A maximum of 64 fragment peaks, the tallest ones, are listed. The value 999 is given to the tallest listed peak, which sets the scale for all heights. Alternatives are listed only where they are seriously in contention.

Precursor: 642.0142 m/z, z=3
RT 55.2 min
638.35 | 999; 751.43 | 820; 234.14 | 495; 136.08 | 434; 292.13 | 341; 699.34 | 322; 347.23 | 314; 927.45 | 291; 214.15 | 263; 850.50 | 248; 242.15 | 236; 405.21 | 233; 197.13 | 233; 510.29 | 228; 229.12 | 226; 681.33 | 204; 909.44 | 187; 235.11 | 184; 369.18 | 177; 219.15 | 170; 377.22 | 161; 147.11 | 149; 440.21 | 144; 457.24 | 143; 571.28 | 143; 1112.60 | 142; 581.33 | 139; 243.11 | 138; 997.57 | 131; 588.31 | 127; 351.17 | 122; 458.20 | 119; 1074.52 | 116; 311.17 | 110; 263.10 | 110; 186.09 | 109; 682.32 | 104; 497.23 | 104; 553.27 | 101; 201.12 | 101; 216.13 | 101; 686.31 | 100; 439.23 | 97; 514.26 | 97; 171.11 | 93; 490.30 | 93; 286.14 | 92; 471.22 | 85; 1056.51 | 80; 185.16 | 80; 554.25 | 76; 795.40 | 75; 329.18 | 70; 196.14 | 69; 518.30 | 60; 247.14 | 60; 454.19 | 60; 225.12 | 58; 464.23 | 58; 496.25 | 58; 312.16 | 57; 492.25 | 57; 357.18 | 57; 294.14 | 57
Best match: QISGAGGQLDFVLGAYLSK [0.99]
Mods: none
Chemical formula: C87H138N22O27
Cleavages seen: 16 of 18
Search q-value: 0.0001
Peak assignments: immonium Y = 136.08 | y1 = 147.11 | int(LG) = 171.11 | int(GQ) = 186.09 | int(IS) = 201.12 | a2 = 214.15 | y2-H2O = 216.13 | int(FV-CO) = 219.15 | b2-NH3 = 225.12 | int(LD) = 229.12 | y2 = 234.14 | int(AY) = 235.11 | b2 = 242.15 | int(GGQ) = 243.11 | int(FV) = 247.14 | int(DF) = 263.10 | int(GAY) = 292.13 | b3-H2O = 311.17 | b3-NH3 = 312.16 | b3 = 329.18 | y3 = 347.23 | int(QLD) = 357.18 | b4-NH3 = 369.18 | int(LGAY) = 405.21 | b5-H2O = 439.23 | b5-NH3 = 440.21 | b5 = 457.24 | b6-H2O = 496.25 | b6-NH3 = 497.23 | y4 = 510.29 | b6 = 514.26 | b7-H2O = 553.27 | b7-NH3 = 554.25 | b7 = 571.28 | y5 = 581.33 | y6 = 638.35 | b8-H2O = 681.33 | b8 = 699.34 | y7 = 751.43 | b9-NH3 = 795.40 | y8 = 850.50 | b10-H2O = 909.44 | b10 = 927.45 | y9 = 997.57 | b11-H2O = 1056.51 | b11 = 1074.52 | y10 = 1112.60

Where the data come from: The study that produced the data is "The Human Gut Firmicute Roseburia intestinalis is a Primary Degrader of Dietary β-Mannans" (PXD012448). Biological source: Roseburia intestinalis L1-82. Experimental condition: strain: L1-82; genome: PRJNA30005; medium: YCFA with 0.5% glucose; time: mid-exponential phase. For digestion, trypsin was used. Instrument used: Q Exactive. Fragmentation used: HCD.